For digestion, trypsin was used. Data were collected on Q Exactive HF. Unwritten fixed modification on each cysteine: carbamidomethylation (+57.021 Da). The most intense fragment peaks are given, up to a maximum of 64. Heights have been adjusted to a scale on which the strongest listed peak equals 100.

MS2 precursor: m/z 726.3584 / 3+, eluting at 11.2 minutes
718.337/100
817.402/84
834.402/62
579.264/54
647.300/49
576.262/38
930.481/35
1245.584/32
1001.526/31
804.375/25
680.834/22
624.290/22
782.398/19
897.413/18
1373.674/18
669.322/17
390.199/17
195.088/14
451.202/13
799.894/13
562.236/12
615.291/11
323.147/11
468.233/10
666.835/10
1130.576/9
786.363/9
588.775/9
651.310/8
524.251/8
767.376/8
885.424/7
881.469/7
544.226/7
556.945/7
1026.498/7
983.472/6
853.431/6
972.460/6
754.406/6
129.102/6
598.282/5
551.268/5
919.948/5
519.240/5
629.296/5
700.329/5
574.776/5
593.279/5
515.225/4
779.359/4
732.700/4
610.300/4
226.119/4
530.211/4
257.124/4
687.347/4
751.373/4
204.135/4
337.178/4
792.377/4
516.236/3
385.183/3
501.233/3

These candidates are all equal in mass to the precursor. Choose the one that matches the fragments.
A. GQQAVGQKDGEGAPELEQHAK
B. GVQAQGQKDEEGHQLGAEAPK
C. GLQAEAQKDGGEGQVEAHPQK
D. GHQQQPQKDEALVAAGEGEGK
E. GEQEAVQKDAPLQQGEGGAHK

D - GHQQQPQKDEALVAAGEGEGK. Count the b and y ions that match: 2 for A, 1 for B, 0 for C, 24 for D and 1 for E.

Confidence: near certain
Fragment annotation: {"y2": 204.135, "y4": 390.199, "y5": 519.240, "y6": 576.262, "y7": 647.300, "y8": 718.337, "y9": 817.402, "y10": 930.481, "y11": 1001.526, "y12": 1130.576, "y13": 1245.584, "y14": 1373.674, "y14++": 687.347, "y15++": 751.373, "y16++": 799.894, "b2": 195.088, "b3": 323.147, "b4": 451.202, "b5": 579.264, "b7": 804.375, "b9++": 524.251, "b10++": 588.775, "b11++": 624.290, "b12++": 680.834, "y1-H2O": 129.102, "y5-H2O": 501.233, "y7-H2O": 629.296, "y8-H2O": 700.329, "y19-NH3++": 983.472, "b5-NH3": 562.236, "b7-H2O": 786.363, "b11-H2O++": 615.291, "b17-H2O++": 885.424, "a5": 551.268, "internal QP": 226.119, "internal QQ": 257.124, "internal QQQ": 385.183, "internal PQKDE": 598.282, "internal PQKDEA": 669.322}